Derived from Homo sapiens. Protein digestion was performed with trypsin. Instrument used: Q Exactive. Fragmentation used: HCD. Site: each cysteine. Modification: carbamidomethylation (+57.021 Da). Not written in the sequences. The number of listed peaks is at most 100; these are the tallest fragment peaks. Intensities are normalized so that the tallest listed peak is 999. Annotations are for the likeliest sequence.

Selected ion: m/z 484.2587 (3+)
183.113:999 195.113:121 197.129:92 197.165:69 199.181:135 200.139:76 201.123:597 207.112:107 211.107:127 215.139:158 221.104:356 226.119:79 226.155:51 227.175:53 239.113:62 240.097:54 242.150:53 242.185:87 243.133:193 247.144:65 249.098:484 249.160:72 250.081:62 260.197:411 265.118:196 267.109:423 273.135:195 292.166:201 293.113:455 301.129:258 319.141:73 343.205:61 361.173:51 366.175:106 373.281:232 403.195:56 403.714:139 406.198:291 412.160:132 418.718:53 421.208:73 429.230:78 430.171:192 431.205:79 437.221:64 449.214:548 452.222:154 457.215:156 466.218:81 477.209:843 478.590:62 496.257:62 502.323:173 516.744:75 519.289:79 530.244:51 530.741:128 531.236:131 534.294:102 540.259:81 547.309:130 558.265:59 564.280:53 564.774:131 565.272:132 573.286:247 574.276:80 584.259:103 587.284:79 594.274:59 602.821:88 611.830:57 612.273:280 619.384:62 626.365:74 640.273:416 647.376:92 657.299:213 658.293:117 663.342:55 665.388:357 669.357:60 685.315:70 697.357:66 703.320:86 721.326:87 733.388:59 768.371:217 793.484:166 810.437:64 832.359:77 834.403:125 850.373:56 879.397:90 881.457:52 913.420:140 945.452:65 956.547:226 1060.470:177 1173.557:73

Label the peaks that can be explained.
201.123 a2, 211.107 b2-H2O, 242.185 y2-H2O, 260.197 y2, 366.175 internal VEH, 373.281 y3, 403.195 internal KYE-H2O, 406.198 internal YEL, 412.160 internal EHY-H2O, 421.208 internal KYE, 430.171 internal EHY, 466.218 b7-H2O²⁺, 477.209 b4-H2O, 478.590 precursor-NH3³⁺, 502.323 y4, 530.741 b8-H2O²⁺, 531.236 b8-NH3²⁺, 534.294 internal KYEL, 547.309 y8²⁺, 558.265 internal EHYK, 587.284 b9-H2O²⁺, 602.821 y9-H2O²⁺, 611.830 y9²⁺, 640.273 b5-H2O, 647.376 y5-H2O, 658.293 b5, 665.388 y5, 768.371 b6-H2O, 793.484 y6, 956.547 y7, 1060.470 b8-H2O, 1173.557 b9-H2O

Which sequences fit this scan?
EVEHYKYELLK
ID confidence: high

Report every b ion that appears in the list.
b5.

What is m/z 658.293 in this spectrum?
The ion b5 accounts for m/z 658.293: the first 5 residues (EVEHY), charge 1+.

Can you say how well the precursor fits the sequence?
Calc. m/z 484.2574, error +2.7 ppm.